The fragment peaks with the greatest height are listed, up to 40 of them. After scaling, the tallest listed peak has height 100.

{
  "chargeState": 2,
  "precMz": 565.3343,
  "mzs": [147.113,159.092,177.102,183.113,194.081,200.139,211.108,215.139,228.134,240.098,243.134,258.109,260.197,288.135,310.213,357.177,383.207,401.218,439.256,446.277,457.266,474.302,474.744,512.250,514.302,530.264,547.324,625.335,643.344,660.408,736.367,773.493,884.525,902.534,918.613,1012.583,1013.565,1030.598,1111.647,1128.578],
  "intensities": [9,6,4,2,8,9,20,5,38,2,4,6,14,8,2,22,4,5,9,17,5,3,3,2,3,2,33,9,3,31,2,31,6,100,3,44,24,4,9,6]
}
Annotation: {"147.113": "y(1)", "159.092": "W immonium", "200.139": "a(2)", "211.108": "b(2)-NH3", "215.139": "int. IT", "228.134": "b(2)", "240.098": "int. QE-H2O", "243.134": "int. EI", "258.109": "int. QE", "260.197": "y(2)", "288.135": "int. TW", "357.177": "b(3)", "383.207": "int. ITW-H2O", "401.218": "int. ITW", "446.277": "y(3)", "457.266": "int. EIIT", "514.302": "int. IITW", "547.324": "y(4)", "660.408": "y(5)", "773.493": "y(6)", "884.525": "y(7)-H2O", "902.534": "y(7)", "1012.583": "y(8)-H2O", "1013.565": "y(8)-NH3", "1030.598": "y(8)"}
Sequence: VQEIITWLK
Estimated confidence: confident, 99%
Also possible: n/a
Modifications: none; Formula: C54H88N12O14; Calculated monoisotopic mass: 1128.6543 Da; Precursor mass error: -0.2 ppm; Explained intensity: 87%; Backbone bonds with an ion: 8 of 8; From protein: 5'-3' exoribonuclease 1 (Xrn1, P97789); Organism: Mus musculus

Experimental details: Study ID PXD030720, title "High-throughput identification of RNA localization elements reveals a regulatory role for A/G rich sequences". This sample is of Mus musculus origin. The sample: material: RNA pull-down eluate from differentiated neuronal cell lysate; extract: desthiobiotinylated RNA affinity purification. The proteins were cleaved with trypsin. Acquisition instrument: Q Exactive HF. Fragment m/z values are singly charged equivalents where a charge could be assigned, and as recorded otherwise.